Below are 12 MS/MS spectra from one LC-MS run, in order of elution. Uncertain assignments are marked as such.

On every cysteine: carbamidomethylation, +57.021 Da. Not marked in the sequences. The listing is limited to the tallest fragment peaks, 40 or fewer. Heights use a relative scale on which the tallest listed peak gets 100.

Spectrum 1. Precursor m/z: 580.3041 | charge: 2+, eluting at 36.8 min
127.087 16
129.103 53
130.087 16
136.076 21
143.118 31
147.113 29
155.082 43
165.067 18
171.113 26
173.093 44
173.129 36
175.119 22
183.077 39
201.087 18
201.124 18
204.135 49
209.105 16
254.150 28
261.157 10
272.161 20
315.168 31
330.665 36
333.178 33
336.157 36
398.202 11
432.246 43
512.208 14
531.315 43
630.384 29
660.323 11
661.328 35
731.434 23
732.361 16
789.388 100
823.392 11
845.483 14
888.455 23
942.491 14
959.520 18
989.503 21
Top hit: AVTVGAGAESAAR
Conf.: very likely
Calculated monoisotopic mass: 1158.5993 Da
Error: -4.9 ppm
Assignments: a2 = 143.118 | b2 = 171.113 | y1 = 175.119 | b3-H2O = 254.150 | b3 = 272.161 | y7 = 661.328 | y8 = 732.361 | y9 = 789.388 | y10 = 888.455 | y11 = 989.503

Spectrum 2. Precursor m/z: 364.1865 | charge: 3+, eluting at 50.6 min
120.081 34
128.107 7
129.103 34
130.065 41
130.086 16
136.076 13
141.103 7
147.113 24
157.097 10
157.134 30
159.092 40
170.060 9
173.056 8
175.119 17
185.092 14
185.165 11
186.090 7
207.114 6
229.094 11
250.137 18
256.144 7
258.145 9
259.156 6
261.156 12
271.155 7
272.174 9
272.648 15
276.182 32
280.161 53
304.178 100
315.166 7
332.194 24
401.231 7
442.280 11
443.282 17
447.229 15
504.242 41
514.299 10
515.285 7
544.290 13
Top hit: RFPWGDGQK
Conf.: near certain
Calculated monoisotopic mass: 1089.5356 Da
Error: +1.9 ppm
Taxon: Bombyx mori
Assignments: immonium F = 120.081 | y1-H2O = 129.103 | y1-NH3 = 130.086 | y1 = 147.113 | immonium W = 159.092 | internal GD = 173.056 | internal GQ = 186.090 | y2-NH3 = 258.145 | a2 = 276.182 | b2 = 304.178 | y3-NH3 = 315.166 | y3 = 332.194 | b3 = 401.231 | y5 = 504.242

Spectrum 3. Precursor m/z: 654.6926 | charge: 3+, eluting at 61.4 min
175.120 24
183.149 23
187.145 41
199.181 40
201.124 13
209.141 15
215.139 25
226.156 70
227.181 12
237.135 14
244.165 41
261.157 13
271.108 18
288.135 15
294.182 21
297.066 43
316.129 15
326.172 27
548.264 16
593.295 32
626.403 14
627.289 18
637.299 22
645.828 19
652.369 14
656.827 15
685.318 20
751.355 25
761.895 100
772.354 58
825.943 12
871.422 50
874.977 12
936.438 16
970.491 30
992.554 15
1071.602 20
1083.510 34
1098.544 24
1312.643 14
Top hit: ITPKPIDVQVVSHNMQR
Conf.: near certain
Calculated monoisotopic mass: 1961.0517 Da
Error: +2.2 ppm
Taxon: Bombyx mori
Assignments: y1 = 175.120 | a2 = 187.145 | b2 = 215.139 | internal PK = 226.156 | b3-H2O = 294.182 | internal PID = 326.172 | y4 = 548.264 | internal PIDVQV = 652.369 | y11++ = 656.827 | y5 = 685.318 | y13++ = 761.895 | y6 = 772.354 | y14++ = 825.943 | y7 = 871.422 | y8 = 970.491 | y9 = 1098.544 | y11 = 1312.643

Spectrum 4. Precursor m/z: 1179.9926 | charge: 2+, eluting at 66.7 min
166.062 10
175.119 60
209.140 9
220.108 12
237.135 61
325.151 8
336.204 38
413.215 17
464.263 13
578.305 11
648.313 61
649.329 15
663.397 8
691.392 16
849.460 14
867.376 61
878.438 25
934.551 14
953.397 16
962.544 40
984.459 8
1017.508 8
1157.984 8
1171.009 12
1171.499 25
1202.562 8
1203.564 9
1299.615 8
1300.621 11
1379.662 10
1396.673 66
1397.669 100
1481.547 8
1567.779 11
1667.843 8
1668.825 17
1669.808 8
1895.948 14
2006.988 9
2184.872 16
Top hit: (pyro)-QNVEGDYCDTCRPGTYGLDR
Conf.: very likely
Calculated monoisotopic mass: 2357.9641 Da
Error: +2.8 ppm
Assignments: y1 = 175.119 | b3 = 325.151 | y11++ = 648.313 | y14++ = 867.376 | y8 = 878.438 | y16++ = 953.397 | y9-NH3 = 1017.508 | b12 = 1481.547 | b19 = 2184.872
Looks chimeric with: VHVQGGITGLPPGEYGFHVHEK, 2+, precursor 1179.60. Ions: b2 = 237.135 | b3 = 336.204 | y3 = 413.215 | b4 = 464.263 | b6 = 578.305 | b7 = 691.392 | b9 = 849.460 | b10 = 962.544 | y10 = 1202.562 | y11 = 1299.615 | y12 = 1396.673

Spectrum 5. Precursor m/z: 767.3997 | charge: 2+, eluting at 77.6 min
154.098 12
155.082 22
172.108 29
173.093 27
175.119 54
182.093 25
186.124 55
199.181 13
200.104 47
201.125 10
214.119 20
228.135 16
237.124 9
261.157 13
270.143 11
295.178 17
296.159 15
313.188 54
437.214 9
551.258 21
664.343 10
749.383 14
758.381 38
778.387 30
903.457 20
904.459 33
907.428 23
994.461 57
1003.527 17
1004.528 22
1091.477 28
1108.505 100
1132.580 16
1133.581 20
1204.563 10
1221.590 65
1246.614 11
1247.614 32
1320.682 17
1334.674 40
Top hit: NVDFEQLKDIANK
Conf.: toss-up
Assignments: a2 = 186.124 | b2 = 214.119 | y2 = 261.157 | prec-H2O++ = 758.381 | y11 = 1320.682

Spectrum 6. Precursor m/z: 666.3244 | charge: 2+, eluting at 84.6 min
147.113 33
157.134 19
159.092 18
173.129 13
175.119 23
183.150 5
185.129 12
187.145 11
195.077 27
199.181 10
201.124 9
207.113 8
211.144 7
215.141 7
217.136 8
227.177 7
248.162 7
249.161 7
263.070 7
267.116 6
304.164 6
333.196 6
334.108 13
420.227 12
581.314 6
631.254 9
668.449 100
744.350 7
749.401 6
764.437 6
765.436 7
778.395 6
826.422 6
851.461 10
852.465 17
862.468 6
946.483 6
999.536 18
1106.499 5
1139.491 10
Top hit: ADM(ox)FSALNFATK
Conf.: very likely
Calculated monoisotopic mass: 1330.6227 Da
Error: +8.6 ppm
Taxon: Bombyx mori
Assignments: y1 = 147.113 | y2 = 248.162 | b3 = 334.108 | y7 = 764.437 | y8 = 851.461

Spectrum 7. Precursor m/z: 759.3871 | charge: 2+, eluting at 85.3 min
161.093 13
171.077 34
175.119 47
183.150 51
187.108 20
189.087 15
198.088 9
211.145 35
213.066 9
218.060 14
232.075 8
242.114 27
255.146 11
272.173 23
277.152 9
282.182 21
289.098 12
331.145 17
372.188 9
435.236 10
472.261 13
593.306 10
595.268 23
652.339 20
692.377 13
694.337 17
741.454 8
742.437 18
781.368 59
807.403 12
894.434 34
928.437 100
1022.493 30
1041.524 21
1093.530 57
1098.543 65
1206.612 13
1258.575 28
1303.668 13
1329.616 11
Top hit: DVPLAQSDVFAAER
Conf.: near certain
Calculated monoisotopic mass: 1516.7522 Da
Error: +4.9 ppm
Assignments: y1 = 175.119 | a2 = 187.108 | internal PLA = 282.182 | y5 = 593.306 | y12++ = 652.339 | y6 = 692.377 | b7-NH3 = 694.337 | y7 = 807.403 | y8 = 894.434 | y9 = 1022.493 | y10 = 1093.530 | y11 = 1206.612 | y12 = 1303.668

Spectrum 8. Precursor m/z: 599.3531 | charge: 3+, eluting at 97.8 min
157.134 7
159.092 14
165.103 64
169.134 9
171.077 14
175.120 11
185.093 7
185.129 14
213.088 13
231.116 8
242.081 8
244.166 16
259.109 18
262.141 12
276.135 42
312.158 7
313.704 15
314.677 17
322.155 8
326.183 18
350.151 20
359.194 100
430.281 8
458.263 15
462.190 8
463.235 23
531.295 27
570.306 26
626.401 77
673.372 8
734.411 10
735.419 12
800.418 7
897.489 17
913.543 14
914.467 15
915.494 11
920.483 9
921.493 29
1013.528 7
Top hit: AAPPPPAAPISSIPVAAIR
Conf.: very likely
Calculated monoisotopic mass: 1795.0356 Da
Error: +1.0 ppm
Taxon: Bombyx mori
Assignments: y1 = 175.120 | y6++ = 313.704 | y4 = 430.281 | b6 = 531.295 | y6 = 626.401 | b8 = 673.372 | y9 = 913.543

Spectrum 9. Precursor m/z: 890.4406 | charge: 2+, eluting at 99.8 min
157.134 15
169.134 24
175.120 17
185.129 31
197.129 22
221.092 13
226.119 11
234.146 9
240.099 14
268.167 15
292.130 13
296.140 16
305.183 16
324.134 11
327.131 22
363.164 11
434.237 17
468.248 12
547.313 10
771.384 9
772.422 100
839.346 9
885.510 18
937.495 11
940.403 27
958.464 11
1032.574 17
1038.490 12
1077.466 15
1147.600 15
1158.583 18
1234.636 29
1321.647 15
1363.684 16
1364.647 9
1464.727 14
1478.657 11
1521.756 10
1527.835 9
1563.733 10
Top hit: IAMTESDFLPQLESAK
Conf.: very likely
Calculated monoisotopic mass: 1778.8761 Da
Error: -5.3 ppm
Assignments: a2 = 157.134 | b2 = 185.129 | internal PQ = 226.119 | y3 = 305.183 | internal PQLE = 468.248 | y5 = 547.313 | y7 = 772.422 | y8 = 885.510 | y9 = 1032.574 | y10 = 1147.600 | y11 = 1234.636 | y12 = 1363.684 | y13 = 1464.727

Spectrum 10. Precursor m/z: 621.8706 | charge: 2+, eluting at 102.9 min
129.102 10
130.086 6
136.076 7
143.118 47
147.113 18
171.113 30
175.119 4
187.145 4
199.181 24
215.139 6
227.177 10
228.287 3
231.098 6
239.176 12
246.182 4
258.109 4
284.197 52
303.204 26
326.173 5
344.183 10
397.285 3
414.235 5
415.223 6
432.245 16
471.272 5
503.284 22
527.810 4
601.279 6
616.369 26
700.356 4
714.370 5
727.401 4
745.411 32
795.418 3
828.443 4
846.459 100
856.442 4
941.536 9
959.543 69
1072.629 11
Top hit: GLILTELAEGVK
Conf.: near certain
Calculated monoisotopic mass: 1241.7231 Da
Error: +2.8 ppm
Taxon: Bombyx mori
Assignments: y1-H2O = 129.102 | y1-NH3 = 130.086 | a2 = 143.118 | y1 = 147.113 | b2 = 171.113 | internal LT-CO = 187.145 | internal LI-CO = 199.181 | internal LT = 215.139 | internal LI = 227.177 | internal TE = 231.098 | y2 = 246.182 | internal AEG = 258.109 | b3 = 284.197 | y3 = 303.204 | internal LTE-H2O = 326.173 | internal LTE = 344.183 | b4 = 397.285 | y4-H2O = 414.235 | y4-NH3 = 415.223 | y4 = 432.245 | y9-H2O++ = 471.272 | y5 = 503.284 | y10-H2O++ = 527.810 | y6 = 616.369 | y7-H2O = 727.401 | y7 = 745.411 | y8-H2O = 828.443 | y8 = 846.459 | y9-H2O = 941.536 | y9 = 959.543 | y10 = 1072.629

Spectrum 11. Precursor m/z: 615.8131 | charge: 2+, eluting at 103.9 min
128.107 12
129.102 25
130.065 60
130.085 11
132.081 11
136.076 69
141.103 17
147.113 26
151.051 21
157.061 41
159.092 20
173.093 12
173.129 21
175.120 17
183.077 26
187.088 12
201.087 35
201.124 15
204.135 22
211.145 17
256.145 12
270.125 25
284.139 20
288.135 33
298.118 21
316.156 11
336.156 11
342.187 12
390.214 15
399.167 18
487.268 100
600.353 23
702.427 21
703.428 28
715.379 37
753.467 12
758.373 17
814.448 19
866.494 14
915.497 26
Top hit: EWTVDLPWGK
Conf.: near certain
Calculated monoisotopic mass: 1229.6081 Da
Error: +2.9 ppm
Taxon: Bombyx mori
Assignments: y1-H2O = 129.102 | y1-NH3 = 130.085 | y1 = 147.113 | immonium W = 159.092 | y2 = 204.135 | a2 = 288.135 | b2-H2O = 298.118 | y3 = 390.214 | b3-H2O = 399.167 | y4 = 487.268 | y5 = 600.353 | y6 = 715.379 | y7 = 814.448 | y8 = 915.497

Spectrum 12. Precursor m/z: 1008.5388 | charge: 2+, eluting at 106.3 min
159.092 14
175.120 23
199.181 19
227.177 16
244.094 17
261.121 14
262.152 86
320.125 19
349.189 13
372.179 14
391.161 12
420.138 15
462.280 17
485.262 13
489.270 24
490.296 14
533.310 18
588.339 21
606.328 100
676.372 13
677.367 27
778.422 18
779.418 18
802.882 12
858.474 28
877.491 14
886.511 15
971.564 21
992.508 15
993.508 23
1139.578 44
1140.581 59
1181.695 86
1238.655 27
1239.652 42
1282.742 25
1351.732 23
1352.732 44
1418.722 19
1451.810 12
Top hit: ILEELSTTENPLWLETK
Conf.: very likely
Calculated monoisotopic mass: 2015.0463 Da
Error: +8.3 ppm
Taxon: Bombyx mori
Assignments: immonium W = 159.092 | a2 = 199.181 | b2 = 227.177 | b4 = 485.262 | y4 = 490.296 | y5 = 676.372 | y7 = 886.511 | y12 = 1418.722

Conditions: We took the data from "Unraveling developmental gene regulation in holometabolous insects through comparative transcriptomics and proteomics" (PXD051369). The sample comes from Bombyx mori. Sample details: material: whole animal; time: pupa, day 3 post-pupation; stage: pupa. The proteins underwent trypsin digestion. MS/MS on Orbitrap Exploris 480, fragmentation by HCD.